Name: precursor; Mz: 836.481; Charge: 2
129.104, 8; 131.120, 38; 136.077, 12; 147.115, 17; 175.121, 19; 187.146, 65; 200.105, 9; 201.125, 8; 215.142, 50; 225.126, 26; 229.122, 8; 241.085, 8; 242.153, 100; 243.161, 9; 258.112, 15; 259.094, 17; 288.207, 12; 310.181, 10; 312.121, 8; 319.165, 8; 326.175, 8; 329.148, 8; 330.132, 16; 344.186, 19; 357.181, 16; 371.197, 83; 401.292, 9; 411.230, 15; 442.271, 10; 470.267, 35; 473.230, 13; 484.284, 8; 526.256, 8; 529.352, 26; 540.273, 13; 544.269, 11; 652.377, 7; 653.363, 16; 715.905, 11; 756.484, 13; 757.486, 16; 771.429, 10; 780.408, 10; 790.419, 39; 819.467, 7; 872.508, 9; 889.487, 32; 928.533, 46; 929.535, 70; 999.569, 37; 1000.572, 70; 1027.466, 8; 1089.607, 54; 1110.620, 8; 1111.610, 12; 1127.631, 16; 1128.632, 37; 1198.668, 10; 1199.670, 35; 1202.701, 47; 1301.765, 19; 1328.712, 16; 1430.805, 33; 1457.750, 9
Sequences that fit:
- LQEVLSLVHLETYK, 0.99
Molecular formula: C77H126N18O23 | Calculated monoisotopic mass: 1670.9243 Da | Share of listed intensity explained: 45% | Measured neutral mass: 1670.947 Da
Fragment ions:
129.104, 8 y1-H2O; 131.120, 38 ?; 136.077, 12 imm Y; 147.115, 17 y1; 175.121, 19 ?; 187.146, 65 ?; 200.105, 9 ?; 201.125, 8 internal LS; 215.142, 50 ?; 225.126, 26 b2-NH3; 229.122, 8 internal EV; 241.085, 8 ?; 242.153, 100 b2; 243.161, 9 ?; 258.112, 15 internal QE; 259.094, 17 ?; 288.207, 12 ?; 310.181, 10 y2; 312.121, 8 ?; 319.165, 8 ?; 326.175, 8 ?; 329.148, 8 ?; 330.132, 16 ?; 344.186, 19 ?; 357.181, 16 internal QEV; 371.197, 83 b3; 401.292, 9 ?; 411.230, 15 y3; 442.271, 10 a4; 470.267, 35 b4; 473.230, 13 ?; 484.284, 8 ?; 526.256, 8 ?; 529.352, 26 ?; 540.273, 13 y4; 544.269, 11 ?; 652.377, 7 b6-H2O; 653.363, 16 y5; 715.905, 11 y12^2; 756.484, 13 ?; 757.486, 16 ?; 771.429, 10 y13-NH3^2; 780.408, 10 ?; 790.419, 39 y6; 819.467, 7 ?; 872.508, 9 ?; 889.487, 32 y7; 928.533, 46 ?; 929.535, 70 ?; 999.569, 37 ?; 1000.572, 70 ?; 1027.466, 8 ?; 1089.607, 54 y9; 1110.620, 8 ?; 1111.610, 12 ?; 1127.631, 16 ?; 1128.632, 37 ?; 1198.668, 10 ?; 1199.670, 35 ?; 1202.701, 47 y10; 1301.765, 19 y11; 1328.712, 16 ?; 1430.805, 33 y12; 1457.750, 9 ?
Probable second peptide in the scan: TLEEAQAGDNIGALLR (2+, m/z 835.95): y1 175.121, b2 215.142, y2 288.207, b3 344.186, y3 401.292, b4 473.230, y5 529.352, b5 544.269, y7 756.484, y9 928.533, y10 999.569, y11 1127.631, y12 1198.668

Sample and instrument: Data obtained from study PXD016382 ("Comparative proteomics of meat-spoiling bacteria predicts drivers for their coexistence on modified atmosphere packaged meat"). Sample conditions: material: bacterial cells; medium: meat simulation medium; time: exponential growth phase. The protease used was trypsin. Instrument = Q Exactive HF-X; fragmentation = HCD.